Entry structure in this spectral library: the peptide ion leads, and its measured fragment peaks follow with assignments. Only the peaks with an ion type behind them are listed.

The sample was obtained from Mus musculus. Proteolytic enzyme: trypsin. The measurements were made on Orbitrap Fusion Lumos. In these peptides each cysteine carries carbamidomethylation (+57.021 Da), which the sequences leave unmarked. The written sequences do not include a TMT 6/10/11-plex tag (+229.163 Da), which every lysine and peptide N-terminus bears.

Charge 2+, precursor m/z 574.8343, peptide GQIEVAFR
102.055 3 immonium E
112.087 5 immonium R-NH3
120.080 19 immonium F
158.092 13 y1-NH3
175.118 55 y1
219.112 6 int AF
229.117 3 int EV
230.169 33 intact tag
259.196 3 a1
287.190 11 b1
305.160 22 y2-NH3
322.186 6 y2
371.191 3 int QIE
376.196 7 y3-NH3
387.254 8 a2
393.223 5 y3
415.249 34 b2
492.291 29 y4
500.338 9 a3
528.333 27 b3
565.828 6 precursor-H2O++
621.332 6 y5
629.381 12 a4
657.376 100 b4
728.451 11 a5
734.418 9 y6
756.443 55 b5
799.487 6 a6
827.481 45 b6
862.475 4 y7
974.554 7 b7
Chance of being right: 99%

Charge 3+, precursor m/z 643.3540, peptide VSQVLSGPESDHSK
101.071 4 immonium Q
110.071 25 immonium H
155.081 6 int GP
199.107 7 int PE-CO
216.097 10 int SQ
225.098 8 int HS
227.102 12 int PE
242.113 5 int SGP
253.092 5 int DH
284.124 4 int GPE
291.681 15 y3-H2O++
301.243 12 a1
314.134 6 int PES
315.166 6 int SQV
329.238 21 b1
358.200 7 y4++
376.275 43 y1
401.715 20 y5++
416.270 15 b2
457.232 4 y6-H2O++
463.307 100 y2
514.762 6 y7++
516.334 11 a3
534.268 5 y8-H2O++
543.275 12 y8++
544.328 68 b3
577.785 7 y9-H2O++
600.366 66 y3
637.350 12 precursor-H2O+++
715.392 18 y4
728.490 7 a5
756.480 34 b5
784.411 6 y5-H2O
800.418 5 y13++
802.425 29 y5
843.513 32 b6
882.523 11 b7-H2O
900.534 33 b7
931.469 8 y6
1028.518 14 y7
1085.542 8 y8
1172.573 18 y9
1285.659 6 y10
1328.690 9 b11
Chance of being right: 99%

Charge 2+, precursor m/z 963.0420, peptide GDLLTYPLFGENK
230.169 80 intact tag
287.192 8 b1
334.138 8 int FGE
376.275 24 y1
402.218 100 b2
487.308 12 a3
490.318 34 y2
515.302 44 b3
600.389 12 a4
628.386 55 b4
676.382 36 y4
711.422 33 b5-H2O
729.433 51 b5
823.450 20 y5
864.505 11 a6
874.483 13 b6-H2O
892.494 22 b6
1033.586 49 y7
1196.651 14 y8
Chance of being right: 99%

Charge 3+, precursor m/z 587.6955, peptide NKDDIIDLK
230.170 30 intact tag
344.213 3 b1
351.236 2 b2++
376.275 18 y1
457.261 2 b4-H2O++
489.359 40 y2
582.024 2 precursor-NH3+++
604.386 17 y3
628.354 3 b7-NH3++
693.405 4 b8++
709.435 3 y8++
717.470 13 y4
816.497 18 b3
830.555 16 y5
931.524 100 b4
945.580 7 y6
1044.607 14 b5
1157.693 8 b6
1272.718 39 b7
1385.802 2 b8
Chance of being right: 99%

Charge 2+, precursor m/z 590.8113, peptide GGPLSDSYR
112.087 5 immonium R-NH3
136.075 30 immonium Y
158.092 20 y1-NH3
175.118 56 y1
203.066 4 int SD
223.107 12 int SY-CO
230.170 70 intact tag
251.102 9 int SY
259.197 7 a1
268.165 4 int GPL
287.191 20 b1
316.218 7 a2
321.155 19 y2-NH3
338.182 9 y2
344.213 34 b2
408.188 6 y3-NH3
425.214 100 y3
441.265 4 b3
526.354 20 a4
540.241 6 y4
554.350 29 b4
581.806 9 precursor-H2O++
613.386 5 a5
627.274 7 y5
641.381 8 b5
738.398 7 b6-H2O
756.408 92 b6
815.445 8 a7
825.431 14 b7-H2O
837.410 8 y7
843.441 25 b7
894.433 8 y8
Chance of being right: 99%

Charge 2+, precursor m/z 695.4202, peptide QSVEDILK
187.107 4 int SV
230.169 100 intact tag
330.233 27 a1
358.228 42 b1
376.275 56 y1
417.265 8 a2
445.260 24 b2
489.359 28 y2
516.334 7 a3
526.317 6 b3-H2O
544.328 20 b3
602.443 56 y3
673.370 20 b4
717.470 17 y4
788.397 100 b5
828.498 7 y5-H2O
846.511 19 y5
873.488 6 a6
901.481 40 b6
945.580 16 y6
1014.567 22 b7
1032.611 33 y7
Chance of being right: 99%